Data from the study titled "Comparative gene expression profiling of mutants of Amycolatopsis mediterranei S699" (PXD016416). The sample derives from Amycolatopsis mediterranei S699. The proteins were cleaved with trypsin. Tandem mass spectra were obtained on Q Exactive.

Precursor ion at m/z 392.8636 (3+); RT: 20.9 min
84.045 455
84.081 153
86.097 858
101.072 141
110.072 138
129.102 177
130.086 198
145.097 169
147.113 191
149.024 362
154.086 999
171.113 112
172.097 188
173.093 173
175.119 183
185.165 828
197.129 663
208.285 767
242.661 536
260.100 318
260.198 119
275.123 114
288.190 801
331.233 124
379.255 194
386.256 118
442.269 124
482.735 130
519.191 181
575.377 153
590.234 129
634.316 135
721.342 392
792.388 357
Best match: HHEDAQQALK (very high)
Formula: C49H77N17O17 | Precursor mass error: +0.5 ppm | Explained intensity: 32% | Bond coverage: 6 of 9 | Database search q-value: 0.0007 | Organism: Amycolatopsis mediterranei | Residues the ladder does not order: E3-D4
Fragment assignments: 147.113: y1, 260.198: y2, 331.233: y3, 275.123: b2, 519.191: b4, 260.100: b4 2+, 590.234: b5, 129.102: y1-H2O, 130.086: y1-NH3, 442.269: y4-NH3, 84.045: imm E-H2O, 84.081: imm K-NH3, 86.097: imm L/I, 101.072: imm Q, 110.072: imm H